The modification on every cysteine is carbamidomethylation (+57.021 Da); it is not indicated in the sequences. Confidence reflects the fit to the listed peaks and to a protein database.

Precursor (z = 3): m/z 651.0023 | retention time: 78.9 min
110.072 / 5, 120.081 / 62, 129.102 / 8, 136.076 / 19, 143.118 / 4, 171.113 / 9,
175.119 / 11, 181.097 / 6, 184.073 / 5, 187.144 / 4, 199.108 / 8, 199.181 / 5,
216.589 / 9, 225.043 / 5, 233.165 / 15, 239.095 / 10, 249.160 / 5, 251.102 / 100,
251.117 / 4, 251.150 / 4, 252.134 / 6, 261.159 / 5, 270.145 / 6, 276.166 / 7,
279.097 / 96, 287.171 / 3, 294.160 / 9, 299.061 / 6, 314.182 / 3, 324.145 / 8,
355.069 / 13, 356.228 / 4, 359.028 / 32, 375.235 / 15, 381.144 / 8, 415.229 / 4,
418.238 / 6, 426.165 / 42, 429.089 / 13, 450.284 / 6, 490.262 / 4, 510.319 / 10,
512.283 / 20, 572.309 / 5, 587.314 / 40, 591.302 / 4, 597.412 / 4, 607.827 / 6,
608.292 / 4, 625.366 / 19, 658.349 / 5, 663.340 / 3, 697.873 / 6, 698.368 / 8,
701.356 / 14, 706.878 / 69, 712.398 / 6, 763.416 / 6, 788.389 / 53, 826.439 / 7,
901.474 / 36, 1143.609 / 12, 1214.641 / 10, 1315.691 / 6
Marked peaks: y1 +R 175.12, y2 +T 276.17, y3 +V 375.24, y4 +D 490.26, y5 +P 587.31, y5++ 294.16, y6 +N 701.36, y7 +S 788.39, y8 +I 901.47, y9 +K[+114.0429] 1143.61, y9++ 572.31, y10 +A 1214.64, y10++ 607.83, y11 +T 1315.69, y11++ 658.35, y12++ +P 706.88, y13++ +L 763.42, b2 +DY 279.10, b3 +F 426.17, y12-H2O++ 697.87, y12-NH3++ 698.37, a2 251.10, internal-PT-CO 171.11, internal-PT-H2O 181.10, internal-PT 199.11, internal-FL-CO 233.17, internal-PTA-H2O 252.13, internal-FL 261.16, internal-PTA 270.15, internal-AK[+114.0429] 314.18, internal-K[+114.0429]I 356.23, internal-TAK[+114.0429] 415.23, internal-PTAK[+114.0429] 512.28, internal-PTAK[+114.0429]I 625.37, internal-PTAK[+114.0429]IS 712.40, Imm-F 120.08, Imm-Y 136.08
Peptide: DYFLPTAK[+114.0429]ISNPDVTR
Confidence: almost certain, 99%
Modified residues: a diglycine remnant of ubiquitin on K8
Precursor error: +0.2 ppm
Explained intensity: 80%
Bonds covered: 14 of 15
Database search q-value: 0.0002
Order not fixed by the main ion series: D1-Y2

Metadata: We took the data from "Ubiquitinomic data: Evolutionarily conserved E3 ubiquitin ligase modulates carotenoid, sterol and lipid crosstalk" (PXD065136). Sample source (organism): Phaffia rhodozyma. The sample: strain: CBS 6938; genotype: wild type; material: cells; time: 12 h culture; extract: K-ε-GG ubiquitin remnant peptide enrichment. The digest was prepared with trypsin. MS/MS on Q Exactive HF-X, fragmentation by HCD.